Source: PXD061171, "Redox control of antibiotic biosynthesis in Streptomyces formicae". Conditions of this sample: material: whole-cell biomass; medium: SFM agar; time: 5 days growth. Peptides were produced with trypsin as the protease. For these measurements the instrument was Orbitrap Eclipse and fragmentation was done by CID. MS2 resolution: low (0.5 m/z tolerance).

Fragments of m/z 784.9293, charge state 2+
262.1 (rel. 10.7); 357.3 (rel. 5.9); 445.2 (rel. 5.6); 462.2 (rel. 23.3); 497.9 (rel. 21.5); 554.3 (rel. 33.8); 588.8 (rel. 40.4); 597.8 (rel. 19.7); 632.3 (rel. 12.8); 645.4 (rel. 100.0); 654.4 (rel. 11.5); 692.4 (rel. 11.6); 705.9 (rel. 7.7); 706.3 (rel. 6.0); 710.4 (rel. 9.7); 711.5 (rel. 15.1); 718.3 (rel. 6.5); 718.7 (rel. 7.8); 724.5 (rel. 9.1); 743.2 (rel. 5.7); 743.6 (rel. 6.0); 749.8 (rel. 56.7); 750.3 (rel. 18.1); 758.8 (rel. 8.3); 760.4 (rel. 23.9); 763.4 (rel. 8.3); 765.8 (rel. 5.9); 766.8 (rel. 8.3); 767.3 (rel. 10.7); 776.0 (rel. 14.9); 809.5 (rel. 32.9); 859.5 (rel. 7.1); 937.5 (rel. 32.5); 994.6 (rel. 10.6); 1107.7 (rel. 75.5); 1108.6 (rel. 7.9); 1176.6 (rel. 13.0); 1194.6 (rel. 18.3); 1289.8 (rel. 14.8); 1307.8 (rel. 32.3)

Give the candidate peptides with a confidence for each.
1. (tmtpro)-YEIVQGLSINE (prob. 0.99)

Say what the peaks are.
{"y2": 262.1, "y3-H2O": 357.3, "y4-NH3": 445.2, "y4": 462.2, "y6": 632.3, "b3-H2O": 692.4, "b3": 710.4, "y7": 760.4, "prec-H2O 2+": 776.0, "b4": 809.5, "y8": 859.5, "b5": 937.5, "b6": 994.6, "b7": 1107.7, "b7 iso1": 1108.6, "b8-H2O": 1176.6, "b8": 1194.6, "b9-H2O": 1289.8, "b9": 1307.8}